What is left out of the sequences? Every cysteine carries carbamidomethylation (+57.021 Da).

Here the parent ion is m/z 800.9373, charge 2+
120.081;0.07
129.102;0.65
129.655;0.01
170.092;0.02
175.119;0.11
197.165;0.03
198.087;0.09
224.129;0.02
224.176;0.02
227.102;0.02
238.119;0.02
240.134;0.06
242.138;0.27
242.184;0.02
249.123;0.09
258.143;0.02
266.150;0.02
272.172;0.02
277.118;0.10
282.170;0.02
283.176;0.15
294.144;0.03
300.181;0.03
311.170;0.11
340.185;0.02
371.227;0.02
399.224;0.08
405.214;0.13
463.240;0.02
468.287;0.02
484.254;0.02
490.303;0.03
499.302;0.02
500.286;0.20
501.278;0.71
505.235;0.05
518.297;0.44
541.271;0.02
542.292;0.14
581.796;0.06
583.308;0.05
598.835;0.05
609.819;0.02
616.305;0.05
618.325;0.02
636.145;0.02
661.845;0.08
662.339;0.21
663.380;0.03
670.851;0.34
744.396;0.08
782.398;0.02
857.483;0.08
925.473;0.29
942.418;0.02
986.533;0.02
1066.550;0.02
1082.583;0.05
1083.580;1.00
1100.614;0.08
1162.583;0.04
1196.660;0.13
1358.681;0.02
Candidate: FEKLPELKDPTQR
Match probability: 0.99
Mods: none
Monoisotopic mass: 1599.8621 Da
Matched intensity: 56%
Cleavages seen: 9 of 12
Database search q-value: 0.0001
Measured neutral mass: 1599.860 Da
Order taken from the database: F1-E2, P10-Q12
What each peak is:
  120.081 imm F
  175.119 y1
  227.102 int. PE
  240.134 int. EK-H2O
  242.184 int. KL
  249.123 a2
  258.143 int. EK
  277.118 b2
  340.185 int. LPE
  371.227 int. EKL
  405.214 b3
  484.254 y4-NH3
  490.303 a4
  500.286 b4-H2O
  501.278 y4
  518.297 b4
  542.292 y9++
  583.308 int. PELKD
  598.835 y10++
  616.305 y5
  744.396 b6
  857.483 b7
  986.533 y8
  1066.550 y9-NH3
  1082.583 b9-H2O
  1083.580 y9
  1196.660 y10

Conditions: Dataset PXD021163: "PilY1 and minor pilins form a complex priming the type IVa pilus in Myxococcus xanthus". The sample derives from Myxococcus xanthus DK 1622. Proteolysis: trypsin. Instrument for these spectra: Q Exactive.